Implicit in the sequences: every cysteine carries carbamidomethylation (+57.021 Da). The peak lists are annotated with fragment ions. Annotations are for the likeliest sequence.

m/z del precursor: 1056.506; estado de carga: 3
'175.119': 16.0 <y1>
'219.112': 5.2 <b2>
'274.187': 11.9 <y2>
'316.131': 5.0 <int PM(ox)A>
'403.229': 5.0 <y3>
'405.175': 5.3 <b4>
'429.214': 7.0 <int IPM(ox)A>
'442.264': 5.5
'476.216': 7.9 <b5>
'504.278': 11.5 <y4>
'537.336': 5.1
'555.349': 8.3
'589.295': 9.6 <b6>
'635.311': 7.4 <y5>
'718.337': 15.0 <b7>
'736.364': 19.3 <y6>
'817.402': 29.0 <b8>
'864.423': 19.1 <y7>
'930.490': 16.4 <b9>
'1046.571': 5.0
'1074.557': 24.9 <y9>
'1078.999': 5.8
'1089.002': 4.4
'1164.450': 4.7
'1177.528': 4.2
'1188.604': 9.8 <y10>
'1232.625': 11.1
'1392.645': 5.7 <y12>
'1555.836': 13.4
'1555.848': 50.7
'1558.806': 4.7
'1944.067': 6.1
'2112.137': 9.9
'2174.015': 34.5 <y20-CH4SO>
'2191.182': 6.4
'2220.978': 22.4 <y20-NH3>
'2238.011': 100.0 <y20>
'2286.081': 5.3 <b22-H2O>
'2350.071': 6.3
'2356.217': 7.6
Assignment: AFADALEVIPM(ox)ALSENSGM(ox)NPIQTMTEVR, 0.99
Chemical formula: C134H219N35O47S3
Bond coverage: 17 of 28
Precursor neutral mass: 3166.496 Da
Order not shown by the fragments: A1-F2, A3-D4, P10-S17, G18-M19, P21-I22

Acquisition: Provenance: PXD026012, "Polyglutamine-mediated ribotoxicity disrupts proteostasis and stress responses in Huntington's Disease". Species listed for the study: Homo sapiens and Mus musculus. Sample details: method: HCD, Orbitrap MS/MS peak list (MaxQuant). Protein cleavage by trypsin. Fragment m/z values are singly charged equivalents where a charge could be assigned, and as recorded otherwise.